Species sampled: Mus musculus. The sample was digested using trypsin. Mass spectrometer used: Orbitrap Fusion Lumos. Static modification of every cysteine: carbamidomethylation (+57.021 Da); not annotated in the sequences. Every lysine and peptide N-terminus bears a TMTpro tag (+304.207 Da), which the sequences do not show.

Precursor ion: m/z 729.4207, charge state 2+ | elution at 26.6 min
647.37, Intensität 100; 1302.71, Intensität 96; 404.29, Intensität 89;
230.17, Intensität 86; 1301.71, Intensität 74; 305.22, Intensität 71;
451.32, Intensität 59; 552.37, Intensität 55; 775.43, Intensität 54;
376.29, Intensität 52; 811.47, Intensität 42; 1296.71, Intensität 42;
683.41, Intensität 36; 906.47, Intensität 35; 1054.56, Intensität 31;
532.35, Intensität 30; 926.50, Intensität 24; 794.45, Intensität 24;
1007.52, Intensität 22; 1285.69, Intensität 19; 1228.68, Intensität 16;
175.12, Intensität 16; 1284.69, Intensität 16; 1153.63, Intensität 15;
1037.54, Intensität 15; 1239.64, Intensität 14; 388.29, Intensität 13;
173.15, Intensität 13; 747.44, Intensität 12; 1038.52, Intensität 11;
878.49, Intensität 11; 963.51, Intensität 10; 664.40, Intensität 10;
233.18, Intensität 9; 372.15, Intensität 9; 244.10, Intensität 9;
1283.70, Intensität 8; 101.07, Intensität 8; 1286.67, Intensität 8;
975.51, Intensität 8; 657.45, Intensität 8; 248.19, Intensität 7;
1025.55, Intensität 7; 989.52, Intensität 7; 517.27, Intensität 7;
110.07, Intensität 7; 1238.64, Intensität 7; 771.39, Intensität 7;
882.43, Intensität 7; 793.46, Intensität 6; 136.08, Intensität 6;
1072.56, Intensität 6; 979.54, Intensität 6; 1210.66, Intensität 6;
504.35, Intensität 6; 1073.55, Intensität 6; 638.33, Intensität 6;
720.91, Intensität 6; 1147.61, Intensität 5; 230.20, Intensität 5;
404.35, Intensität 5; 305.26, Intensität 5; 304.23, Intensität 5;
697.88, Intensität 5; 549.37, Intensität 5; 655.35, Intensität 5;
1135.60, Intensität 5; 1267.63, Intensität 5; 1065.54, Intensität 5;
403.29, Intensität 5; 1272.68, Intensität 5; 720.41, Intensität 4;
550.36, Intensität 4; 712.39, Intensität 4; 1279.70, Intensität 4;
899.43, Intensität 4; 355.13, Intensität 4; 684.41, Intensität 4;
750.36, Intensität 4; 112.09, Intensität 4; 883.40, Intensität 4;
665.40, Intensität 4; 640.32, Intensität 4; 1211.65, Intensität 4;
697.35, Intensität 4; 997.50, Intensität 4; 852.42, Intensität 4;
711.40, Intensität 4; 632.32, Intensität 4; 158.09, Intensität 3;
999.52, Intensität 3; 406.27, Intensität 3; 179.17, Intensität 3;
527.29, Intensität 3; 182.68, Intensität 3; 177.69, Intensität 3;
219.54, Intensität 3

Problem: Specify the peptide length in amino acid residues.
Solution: It has 7 residues.

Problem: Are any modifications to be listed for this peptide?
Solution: The answer is no.

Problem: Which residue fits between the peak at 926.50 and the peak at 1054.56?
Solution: With a residue mass of 128.06, glutamine (Q) matches the gap of 128.06.

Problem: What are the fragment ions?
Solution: 451.32 (y(1)); 552.37 (y(2)); 683.41 (y(3)); 811.47 (y(4)); 926.50 (y(5)); 1054.56 (y(6)); 404.29 (b(1)); 532.35 (b(2)); 647.37 (b(3)); 775.43 (b(4)); 906.47 (b(5)); 1007.52 (b(6)); 665.40 (y(3)-H2O); 793.46 (y(4)-H2O); 794.45 (y(4)-NH3); 1037.54 (y(6)-NH3); 989.52 (b(6)-H2O); 376.29 (a(1)); 504.35 (a(2)); 720.41 (p-H2O²⁺); 720.91 (p-NH3²⁺); 244.10 (internal-QD); 372.15 (internal-QDQ); 101.07 (imm(Q)); 305.22 (whole tag)

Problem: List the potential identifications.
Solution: VQDQMTK, 0.99

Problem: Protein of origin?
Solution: Nuclear pore complex protein Nup54 (Nup54, Q8BTS4), residues 342 to 348.

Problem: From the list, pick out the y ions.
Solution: y1, y2, y3, y4, y5 and y6.

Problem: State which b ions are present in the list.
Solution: b1, b2, b3, b4, b5 and b6.